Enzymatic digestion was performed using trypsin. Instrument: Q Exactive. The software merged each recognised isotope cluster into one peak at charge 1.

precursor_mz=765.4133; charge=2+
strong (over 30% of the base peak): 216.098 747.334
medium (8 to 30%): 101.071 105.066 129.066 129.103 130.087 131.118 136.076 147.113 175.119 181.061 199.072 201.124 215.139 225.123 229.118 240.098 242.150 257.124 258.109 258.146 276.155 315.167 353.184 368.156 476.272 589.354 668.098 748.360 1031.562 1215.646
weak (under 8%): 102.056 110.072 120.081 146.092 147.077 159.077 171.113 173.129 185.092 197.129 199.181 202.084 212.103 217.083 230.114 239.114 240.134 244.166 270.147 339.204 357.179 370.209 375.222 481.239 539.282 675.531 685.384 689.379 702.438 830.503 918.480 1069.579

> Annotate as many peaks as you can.
- 147.11: y1 +K
- 276.16: y2 +E
- 375.22: y3 +V
- 476.27: y4 +T
- 589.35: y5 +I
- 702.44: y6 +L
- 830.50: y7 +Q
- 1215.65: y10 +EQQ
- 216.10: b2 +SQ
- 315.17: b3 +V
- 129.10: y1-H2O
- 130.09: y1-NH3
- 258.15: y2-H2O
- 1069.58: y9-NH3
- 199.07: b2-NH3
- 357.18: internal QVE
- 370.21: internal QQL
- 101.07: immonium Q
- 102.06: immonium E

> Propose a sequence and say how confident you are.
{"SQVEQQQLITVEK": 0.99}

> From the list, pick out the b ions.
b2 and b3.

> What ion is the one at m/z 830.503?
That peak, m/z 830.503, is y7: the last 7 residues (QLITVEK), charge 1+.